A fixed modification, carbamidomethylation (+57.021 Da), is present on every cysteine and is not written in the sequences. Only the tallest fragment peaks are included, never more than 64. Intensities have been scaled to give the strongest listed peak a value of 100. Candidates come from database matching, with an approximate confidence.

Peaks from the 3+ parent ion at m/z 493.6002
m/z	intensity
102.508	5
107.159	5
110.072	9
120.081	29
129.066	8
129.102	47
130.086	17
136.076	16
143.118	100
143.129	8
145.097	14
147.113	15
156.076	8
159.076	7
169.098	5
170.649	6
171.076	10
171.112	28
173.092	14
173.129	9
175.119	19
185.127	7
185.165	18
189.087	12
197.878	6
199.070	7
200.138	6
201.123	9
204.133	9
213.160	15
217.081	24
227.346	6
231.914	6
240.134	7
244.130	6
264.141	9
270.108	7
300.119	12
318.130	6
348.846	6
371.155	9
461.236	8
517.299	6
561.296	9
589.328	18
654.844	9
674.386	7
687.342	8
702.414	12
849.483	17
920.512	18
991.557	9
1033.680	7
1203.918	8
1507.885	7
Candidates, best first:
1. AVTDTAAFLKEQGK	0.99
Modifications: none
Chemical formula: C65H107N17O22
Monoisotopic mass: 1477.7777 Da
Precursor error: +0.8 ppm
Share of listed intensity explained: 64%
Bonds covered: 9 of 13
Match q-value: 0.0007
What each peak is: 120.081 is immonium F | 129.102 is y1-H2O | 130.086 is y1-NH3 | 143.118 is a2 | 145.097 is int(TA-CO) | 147.113 is y1 | 171.112 is b2 | 173.092 is int(TA) | 173.129 is int(VT-CO) | 189.087 is int(TD-CO) | 199.070 is int(TD-H2O) | 201.123 is int(VT) | 204.133 is y2 | 217.081 is int(TD) | 244.130 is int(TAA) | 300.119 is int(TDT-H2O) | 318.130 is int(TDT) | 461.236 is y4 | 589.328 is y5 | 654.844 is y12^2 | 702.414 is y6 | 849.483 is y7 | 920.512 is y8 | 991.557 is y9

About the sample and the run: Cleavage enzyme: trypsin. Fragmentation by HCD; spectra measured on Q Exactive.